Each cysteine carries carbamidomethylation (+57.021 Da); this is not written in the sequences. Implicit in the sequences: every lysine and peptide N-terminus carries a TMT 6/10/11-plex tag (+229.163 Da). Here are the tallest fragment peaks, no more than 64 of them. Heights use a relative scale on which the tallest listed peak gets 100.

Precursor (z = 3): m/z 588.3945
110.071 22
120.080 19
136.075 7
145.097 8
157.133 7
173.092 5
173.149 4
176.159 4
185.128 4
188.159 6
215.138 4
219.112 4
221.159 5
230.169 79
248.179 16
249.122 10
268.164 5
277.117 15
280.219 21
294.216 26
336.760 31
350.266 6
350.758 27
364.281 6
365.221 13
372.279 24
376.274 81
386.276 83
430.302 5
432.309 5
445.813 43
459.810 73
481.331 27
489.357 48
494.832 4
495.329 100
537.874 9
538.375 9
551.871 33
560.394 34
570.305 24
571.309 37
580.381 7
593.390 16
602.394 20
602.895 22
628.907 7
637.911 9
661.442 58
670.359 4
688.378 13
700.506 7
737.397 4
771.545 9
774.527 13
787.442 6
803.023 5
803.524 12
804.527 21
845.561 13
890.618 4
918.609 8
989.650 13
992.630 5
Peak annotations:
- y1 +K, 376.27
- y2 +I, 489.36
- y3 +A, 560.39
- y4 +T, 661.44
- y5 +I, 774.53
- y6 +A, 845.56
- y7 +F, 992.63
- b1++ +K, 294.22
- b2 +I, 700.51
- b2++, 350.76
- b3 +A, 771.55
- b3++, 386.28
- b4 +F, 918.61
- b4++, 459.81
- b5 +A, 989.65
- b5++, 495.33
- b6++ +I, 551.87
- b7++ +T, 602.39
- b8++ +A, 637.91
- b7-H2O++, 593.39
- b8-H2O++, 628.91
- a4, 890.62
- TA-CO internal, 145.10
- IA-CO internal, 157.13
- TA internal, 173.09
- IA internal, 185.13
- IT internal, 215.14
- AF internal, 219.11
- imm. F, 120.08
- whole tag, 230.17
- b7++ M+1, 602.90
Peptide: KIAFAITAIK
How sure: secure, 99%
PTMs: only the fixed ones
Molecular formula: C76[13C]12H150N15[15N]3O18
Precursor error: -4.1 ppm
Backbone bonds with an ion: 9 of 9
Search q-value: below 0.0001
Precursor neutral mass: 1762.162 Da
Residues whose order the peaks leave open: none

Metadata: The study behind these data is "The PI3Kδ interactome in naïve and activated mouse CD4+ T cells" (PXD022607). Organism(s): Mus musculus. Recorded for this sample: material: CD4+ T cell blasts; extract: streptavidin affinity purification; mixed: p110δ-AviTag vs control pull-down, unstimulated vs TCR-stimulated. Digest: trypsin. Acquisition: HCD on Q Exactive Plus.